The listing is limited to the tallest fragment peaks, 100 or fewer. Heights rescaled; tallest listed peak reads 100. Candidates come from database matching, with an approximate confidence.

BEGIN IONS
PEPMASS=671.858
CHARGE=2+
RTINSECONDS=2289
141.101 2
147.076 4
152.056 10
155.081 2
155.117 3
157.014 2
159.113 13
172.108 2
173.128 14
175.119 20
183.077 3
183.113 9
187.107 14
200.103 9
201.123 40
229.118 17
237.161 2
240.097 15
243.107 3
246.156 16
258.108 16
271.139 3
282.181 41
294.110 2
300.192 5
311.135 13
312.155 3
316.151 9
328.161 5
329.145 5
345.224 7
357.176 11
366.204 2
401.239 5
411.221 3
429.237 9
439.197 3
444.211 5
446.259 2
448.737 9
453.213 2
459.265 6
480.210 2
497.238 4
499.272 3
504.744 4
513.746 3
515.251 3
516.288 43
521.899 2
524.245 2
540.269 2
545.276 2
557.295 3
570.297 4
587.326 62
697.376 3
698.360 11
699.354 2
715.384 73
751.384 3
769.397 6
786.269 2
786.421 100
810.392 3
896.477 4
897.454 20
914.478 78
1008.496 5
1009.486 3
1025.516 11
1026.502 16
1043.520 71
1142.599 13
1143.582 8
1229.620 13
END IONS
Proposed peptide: LSVEQAQAGNVAR
Confidence: 0.99
Modifications: none
Molecular formula: C55H95N19O20
Intensity explained: 89%
Bonds covered: 12 of 12
Taxon: Cupriavidus metallidurans
Order taken from the database: none
Fragment ions: 175.119 [y1], 246.156 [y2], 345.224 [y3], 459.265 [y4], 516.288 [y5], 587.326 [y6], 715.384 [y7], 786.421 [y8], 914.478 [y9], 1043.520 [y10], 1142.599 [y11], 1229.620 [y12], 201.123 [b2], 300.192 [b3], 429.237 [b4], 557.295 [b5], 570.297 [y6-NH3], 698.360 [y7-NH3], 769.397 [y8-NH3], 897.454 [y9-NH3], 1025.516 [y10-H2O], 1026.502 [y10-NH3], 513.746 [y10-NH3 2+], 183.113 [b2-H2O], 282.181 [b3-H2O], 411.221 [b4-H2O], 540.269 [b5-NH3], 810.392 [b8-NH3], 173.128 [a2], 401.239 [a4], 159.113 [int SV-CO], 172.108 [int QA-CO], 187.107 [int SV], 200.103 [int QA], 229.118 [int VE], 240.097 [int EQ-H2O], 243.107 [int AGN], 258.108 [int EQ], 271.139 [int AQA], 311.135 [int EQA-H2O], 316.151 [int SVE], 328.161 [int QAQ], 329.145 [int EQA], 357.176 [int VEQ], 444.211 [int SVEQ]

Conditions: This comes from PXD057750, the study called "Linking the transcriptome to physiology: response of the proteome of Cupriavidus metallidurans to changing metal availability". This sample is of Cupriavidus metallidurans CH34 origin. Peptides were generated by digestion with trypsin. Instrument: Orbitrap Exploris 480, HCD.